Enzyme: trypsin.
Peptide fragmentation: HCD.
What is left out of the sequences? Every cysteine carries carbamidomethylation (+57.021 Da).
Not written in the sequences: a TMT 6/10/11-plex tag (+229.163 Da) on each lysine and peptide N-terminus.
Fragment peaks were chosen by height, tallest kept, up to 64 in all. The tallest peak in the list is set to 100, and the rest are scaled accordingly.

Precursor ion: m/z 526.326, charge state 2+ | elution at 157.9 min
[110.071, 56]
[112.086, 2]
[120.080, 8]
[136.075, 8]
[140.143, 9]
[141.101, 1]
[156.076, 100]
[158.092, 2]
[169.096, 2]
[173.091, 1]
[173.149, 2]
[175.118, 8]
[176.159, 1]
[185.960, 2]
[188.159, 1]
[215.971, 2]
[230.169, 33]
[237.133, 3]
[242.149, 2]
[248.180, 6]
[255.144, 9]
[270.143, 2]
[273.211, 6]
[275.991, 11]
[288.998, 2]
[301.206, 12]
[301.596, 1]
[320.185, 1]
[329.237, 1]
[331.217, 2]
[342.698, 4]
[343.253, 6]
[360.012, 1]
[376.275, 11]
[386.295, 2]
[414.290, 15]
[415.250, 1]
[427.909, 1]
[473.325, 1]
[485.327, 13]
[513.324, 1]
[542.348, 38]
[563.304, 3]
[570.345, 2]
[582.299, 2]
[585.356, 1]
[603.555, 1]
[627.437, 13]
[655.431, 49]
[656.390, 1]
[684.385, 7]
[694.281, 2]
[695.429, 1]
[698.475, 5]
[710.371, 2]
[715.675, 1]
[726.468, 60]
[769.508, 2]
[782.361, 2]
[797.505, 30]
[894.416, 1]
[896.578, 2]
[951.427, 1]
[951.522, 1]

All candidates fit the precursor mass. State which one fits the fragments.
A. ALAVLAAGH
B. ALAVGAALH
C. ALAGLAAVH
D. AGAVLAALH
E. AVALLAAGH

ALAGLAAVH, option C.

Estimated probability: 0.99
Assignments:
y1: 156.076
y2: 255.144
b1: 301.206
b2: 414.290
b3: 485.327
b4: 542.348
b5: 655.431
b6: 726.468
b7: 797.505
b8: 896.578
y2-H2O: 237.133
a1: 273.211
a2: 386.295
a5: 627.437
a6: 698.475
a7: 769.508
int(LAG): 242.149
immonium H: 110.071
cleaved tag: 230.169